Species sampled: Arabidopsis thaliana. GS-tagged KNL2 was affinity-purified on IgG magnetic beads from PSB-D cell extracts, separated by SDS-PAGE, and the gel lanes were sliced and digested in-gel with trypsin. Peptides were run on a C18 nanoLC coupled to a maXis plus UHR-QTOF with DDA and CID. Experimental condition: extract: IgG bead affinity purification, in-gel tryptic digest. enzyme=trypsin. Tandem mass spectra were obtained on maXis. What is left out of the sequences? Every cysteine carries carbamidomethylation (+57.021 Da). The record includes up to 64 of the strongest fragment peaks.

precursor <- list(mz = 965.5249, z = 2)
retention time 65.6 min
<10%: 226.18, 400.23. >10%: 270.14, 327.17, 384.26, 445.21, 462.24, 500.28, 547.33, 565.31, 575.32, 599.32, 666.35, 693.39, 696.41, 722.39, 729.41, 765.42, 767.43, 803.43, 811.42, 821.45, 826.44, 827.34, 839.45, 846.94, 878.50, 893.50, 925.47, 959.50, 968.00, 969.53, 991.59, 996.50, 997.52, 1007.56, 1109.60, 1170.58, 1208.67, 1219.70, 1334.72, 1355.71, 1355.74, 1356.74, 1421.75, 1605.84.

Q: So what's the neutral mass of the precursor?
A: Evaluating 2 × (m/z − 1.00728) gives 1929.035 Da.

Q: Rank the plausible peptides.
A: YLQGLFVLANDPVPEVR 0.99

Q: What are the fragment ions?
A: 500.28 -> y4; 696.41 -> y6; 811.42 -> y7; 925.47 -> y8; 996.50 -> y9; 1109.60 -> y10; 1208.67 -> y11; 1355.74 -> y12; 462.24 -> b4; 575.32 -> b5; 722.39 -> b6; 821.45 -> b7; 445.21 -> b4-NH3; 1356.74 -> y12 13C